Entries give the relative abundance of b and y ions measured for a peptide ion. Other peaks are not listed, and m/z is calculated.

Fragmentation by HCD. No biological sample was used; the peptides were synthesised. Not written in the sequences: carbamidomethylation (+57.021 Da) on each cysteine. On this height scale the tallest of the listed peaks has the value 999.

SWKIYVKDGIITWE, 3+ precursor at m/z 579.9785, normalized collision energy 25
148.060 , 999 = y1; 274.119 , 200 = b2
334.140 , 519 = y2; 402.214 , 80 = b3
435.187 , 120 = y3; 510.779 , 53 = b8++
515.298 , 160 = b4; 595.832 , 133 = b10++
652.374 , 306 = b11++; 678.361 , 133 = b5
702.898 , 746 = b12++; 732.909 , 40 = y12++
777.429 , 373 = b6; 795.938 , 253 = b13++
1190.657 , 67 = b10

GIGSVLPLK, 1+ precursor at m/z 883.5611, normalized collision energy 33
147.113 , 110 = y1; 171.113 , 20 = b2
228.134 , 20 = b3; 260.197 , 70 = y2
315.166 , 60 = b4; 357.250 , 999 = y3
414.235 , 160 = b5; 470.334 , 260 = y4
527.319 , 40 = b6; 569.402 , 20 = y5
624.372 , 30 = b7; 656.434 , 20 = y6
713.456 , 50 = y7; 737.456 , 20 = b8

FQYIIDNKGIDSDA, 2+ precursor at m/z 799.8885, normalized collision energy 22
205.082 , 90 = y2; 276.134 , 999 = b2
292.114 , 90 = y3; 407.141 , 140 = y4
439.198 , 569 = b3; 552.282 , 360 = b4
577.246 , 50 = y6; 654.335 , 80 = b11++
662.325 , 70 = y12++; 665.366 , 150 = b5
697.851 , 160 = b12++; 705.341 , 30 = y7
726.354 , 80 = y13++; 755.365 , 450 = b13++
780.393 , 70 = b6; 819.384 , 140 = y8
934.411 , 400 = y9; 1022.531 , 30 = b8
1047.495 , 649 = y10; 1160.579 , 320 = y11
1192.636 , 200 = b10; 1307.663 , 90 = b11
1323.643 , 599 = y12

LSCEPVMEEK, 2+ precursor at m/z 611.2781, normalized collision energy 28
147.113 , 40 = y1; 201.123 , 200 = b2
276.155 , 80 = y2; 361.154 , 60 = b3
366.683 , 40 = y6++; 405.198 , 60 = y3
490.197 , 90 = b4; 511.220 , 350 = y8++
536.238 , 130 = y4; 554.736 , 130 = y9++
587.249 , 20 = b5; 635.307 , 40 = y5
686.318 , 10 = b6; 732.360 , 999 = y6
861.402 , 230 = y7; 1021.433 , 330 = y8
1108.465 , 250 = y9

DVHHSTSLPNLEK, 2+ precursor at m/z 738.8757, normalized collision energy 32
147.113 , 260 = y1; 276.155 , 270 = y2
352.162 , 999 = b3; 382.670 , 10 = b7++
389.239 , 140 = y3; 439.212 , 50 = b8++
487.738 , 70 = b9++; 489.220 , 280 = b4
503.282 , 60 = y4; 544.760 , 200 = b10++
563.299 , 270 = y10++; 576.253 , 140 = b5
600.335 , 809 = y5; 631.828 , 430 = y11++
665.823 , 20 = b12++; 677.300 , 70 = b6
681.362 , 100 = y12++; 713.419 , 90 = y6
764.332 , 100 = b7; 800.451 , 90 = y7
877.416 , 250 = b8; 901.499 , 160 = y8
974.469 , 10 = b9; 988.531 , 500 = y9
1088.512 , 140 = b10; 1125.590 , 440 = y10
1201.596 , 50 = b11; 1330.639 , 50 = b12

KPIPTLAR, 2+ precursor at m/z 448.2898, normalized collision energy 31
175.119 , 90 = y1; 226.155 , 90 = b2
279.174 , 110 = y5++; 339.239 , 160 = b3
359.240 , 10 = y3; 384.242 , 30 = y7++
460.288 , 30 = y4; 557.341 , 999 = y5
670.425 , 200 = y6; 767.477 , 749 = y7

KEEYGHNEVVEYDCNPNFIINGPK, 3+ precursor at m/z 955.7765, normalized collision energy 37
147.113 , 70 = y1; 244.166 , 320 = y2
258.145 , 60 = b2; 301.187 , 779 = y3
372.669 , 120 = b6++; 387.187 , 60 = b3
415.230 , 450 = y4; 429.691 , 320 = b7++
494.212 , 999 = b8++; 500.285 , 60 = y9++
528.314 , 440 = y5; 543.746 , 490 = b9++
550.251 , 40 = b4; 593.280 , 190 = b10++
607.272 , 60 = b5; 641.398 , 200 = y6
657.802 , 120 = b11++; 744.331 , 270 = b6
788.466 , 200 = y7; 796.847 , 30 = b13++
858.374 , 100 = b7; 902.509 , 150 = y8
987.417 , 250 = b8; 999.562 , 430 = y9
1039.431 , 30 = b17++; 1086.485 , 270 = b9
1113.605 , 50 = y10; 1185.553 , 150 = b10
1273.636 , 40 = y11; 1314.596 , 120 = b11
1388.663 , 20 = y12; 1477.659 , 20 = b12
1592.686 , 30 = b13

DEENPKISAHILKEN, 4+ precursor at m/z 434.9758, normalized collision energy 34
133.061 , 999 = y1; 245.077 , 240 = b2
262.103 , 40 = y2; 308.687 , 60 = y5++
377.216 , 390 = y6++; 390.198 , 240 = y3
412.735 , 110 = y7++; 417.247 , 759 = y11+++
455.261 , 220 = y12+++; 456.251 , 340 = y8++
492.600 , 559 = b13+++; 498.275 , 310 = y13+++
503.282 , 400 = y4; 512.793 , 300 = y9++
535.614 , 170 = b14+++; 576.840 , 120 = y10++
616.366 , 280 = y5; 625.367 , 360 = y11++
682.388 , 50 = y12++; 753.425 , 50 = y6

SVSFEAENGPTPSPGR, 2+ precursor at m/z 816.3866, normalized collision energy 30
175.119 , 40 = y1; 187.108 , 280 = b2
232.140 , 30 = y2; 274.140 , 210 = b3
329.193 , 789 = y3; 416.225 , 90 = y4
513.278 , 999 = y5; 550.251 , 80 = b5
614.326 , 40 = y6; 711.378 , 509 = y7
768.400 , 799 = y8; 882.443 , 589 = y9
921.395 , 120 = b9; 1011.485 , 549 = y10
1082.522 , 799 = y11; 1211.565 , 440 = y12
1358.634 , 140 = y13; 1445.666 , 260 = y14

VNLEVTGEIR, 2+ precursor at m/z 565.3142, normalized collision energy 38
175.119 , 260 = y1; 214.119 , 999 = b2
288.203 , 470 = y2; 327.203 , 150 = b3
417.246 , 30 = y3; 456.245 , 60 = b4
474.267 , 230 = y4; 575.315 , 699 = y5
656.361 , 30 = b6; 674.383 , 989 = y6
803.426 , 749 = y7; 916.510 , 599 = y8
1030.553 , 140 = y9

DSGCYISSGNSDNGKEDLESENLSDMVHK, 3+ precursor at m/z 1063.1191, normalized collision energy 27
147.113 , 22 = y1; 203.066 , 34 = b2
284.172 , 101 = y2; 383.240 , 22 = y3
420.118 , 157 = b4; 514.281 , 79 = y4
580.274 , 22 = y10++; 583.182 , 213 = b5
629.308 , 34 = y5; 696.266 , 202 = b6
701.338 , 45 = y12++; 716.340 , 112 = y6
783.298 , 45 = b7; 823.372 , 22 = y14++
836.331 , 22 = b16++; 893.845 , 11 = b17++
915.931 , 45 = y16++; 943.467 , 90 = y8
950.387 , 34 = b18++; 972.952 , 90 = y17++
1014.908 , 22 = b19++; 1030.465 , 45 = y18++
1072.509 , 67 = y9; 1073.981 , 67 = y19++
1131.003 , 56 = y20++; 1159.541 , 359 = y10
1179.967 , 22 = b22++; 1203.030 , 236 = y22++
1236.509 , 22 = b23++; 1246.546 , 999 = y23++
1288.584 , 67 = y11; 1303.088 , 292 = y24++
1384.619 , 191 = y25++; 1401.668 , 22 = y12
1493.146 , 34 = y27++; 1516.695 , 22 = y13
1645.737 , 22 = y14

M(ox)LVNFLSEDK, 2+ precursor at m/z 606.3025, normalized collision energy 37
147.113 , 290 = y1; 261.127 , 699 = b2
262.140 , 609 = y2; 360.195 , 490 = b3
391.182 , 220 = y3; 478.214 , 999 = y4
591.298 , 440 = y5; 621.307 , 50 = b5
738.367 , 370 = y6; 852.410 , 679 = y7
951.478 , 629 = y8; 1064.562 , 90 = y9

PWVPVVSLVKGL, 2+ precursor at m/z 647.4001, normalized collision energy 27
284.139 , 999 = b2; 317.218 , 110 = y3
383.208 , 689 = b3; 416.287 , 30 = y4
456.300 , 40 = y9++; 480.261 , 10 = b4
505.834 , 30 = y10++; 529.371 , 10 = y5
579.329 , 20 = b5; 581.853 , 20 = b11++
616.403 , 40 = y6; 678.397 , 30 = b6
715.471 , 20 = y7; 765.429 , 10 = b7
878.513 , 20 = b8; 911.592 , 669 = y9
977.582 , 30 = b9; 1010.661 , 130 = y10
1196.740 , 20 = y11

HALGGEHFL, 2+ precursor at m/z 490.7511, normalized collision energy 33
132.102 , 20 = y1; 209.103 , 649 = b2
279.170 , 170 = y2; 322.187 , 80 = b3
351.670 , 799 = b7++; 379.209 , 20 = b4
416.229 , 160 = y3; 425.204 , 80 = b8++
436.230 , 50 = b5; 545.272 , 10 = y4
565.273 , 999 = b6; 602.293 , 20 = y5
659.315 , 140 = y6; 702.332 , 240 = b7
772.399 , 170 = y7; 843.436 , 150 = y8